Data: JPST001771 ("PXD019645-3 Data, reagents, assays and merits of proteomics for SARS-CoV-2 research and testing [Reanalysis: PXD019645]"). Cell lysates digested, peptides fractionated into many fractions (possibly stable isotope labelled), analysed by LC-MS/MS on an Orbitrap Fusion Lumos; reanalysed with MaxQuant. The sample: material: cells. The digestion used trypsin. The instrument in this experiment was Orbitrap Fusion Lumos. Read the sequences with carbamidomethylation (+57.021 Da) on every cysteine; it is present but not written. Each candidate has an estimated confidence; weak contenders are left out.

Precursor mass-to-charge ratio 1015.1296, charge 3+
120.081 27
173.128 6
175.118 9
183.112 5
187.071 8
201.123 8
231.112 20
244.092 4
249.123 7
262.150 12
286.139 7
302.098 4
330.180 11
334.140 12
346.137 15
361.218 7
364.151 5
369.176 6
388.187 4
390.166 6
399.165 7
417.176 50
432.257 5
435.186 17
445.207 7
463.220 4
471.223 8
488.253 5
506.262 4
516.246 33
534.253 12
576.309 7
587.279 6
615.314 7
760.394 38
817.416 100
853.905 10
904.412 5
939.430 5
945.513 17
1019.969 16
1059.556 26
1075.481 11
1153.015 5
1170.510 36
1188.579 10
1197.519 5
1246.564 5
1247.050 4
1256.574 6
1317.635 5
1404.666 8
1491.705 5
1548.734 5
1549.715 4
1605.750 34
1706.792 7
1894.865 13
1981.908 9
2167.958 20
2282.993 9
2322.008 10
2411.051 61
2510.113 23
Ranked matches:
  ADFTVVAGDEGSSTTGGSSEENKGPSGSAVSR 0.99
Mods: none
Elemental formula: C122H195N37O54
Mass error: +0.6 ppm
Share of listed intensity explained: 91%
Backbone bonds with an ion: 28 of 31
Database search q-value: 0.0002
Precursor neutral mass: 3042.367 Da
Interpreted peaks:
F immonium: 120.081
int(TV-CO): 173.128
y1+: 175.118
int(TV-H2O): 183.112
b2+: 187.071
int(TV): 201.123
int(FT-H2O): 231.112
int(EN): 244.092
int(FT): 249.123
y2+: 262.150
int(GDE): 302.098
b3+: 334.140
int(DFT-H2O): 346.137
y3+: 361.218
int(DFT): 364.151
b4-H2O+: 417.176
y4+: 432.257
b4+: 435.186
int(DFTV): 463.220
a5+: 506.262
b5-H2O+: 516.246
b5+: 534.253
y6+: 576.309
b6-H2O+: 615.314
y8+: 760.394
y9+: 817.416
y18++: 853.905
y19++: 904.412
y20-NH3++: 939.430
y10+: 945.513
y22++: 1019.969
y11+: 1059.556
y23-H2O++: 1075.481
y25++: 1170.510
y12+: 1188.579
y26-NH3++: 1197.519
y27-H2O++: 1246.564
y27-NH3++: 1247.050
y13+: 1317.635
y14+: 1404.666
y15+: 1491.705
y16+: 1548.734
y17+: 1605.750
y18+: 1706.792
y20+: 1894.865
y21+: 1981.908
y23+: 2167.958
y24+: 2282.993
y25-H2O+: 2322.008
y26+: 2411.051
y27+: 2510.113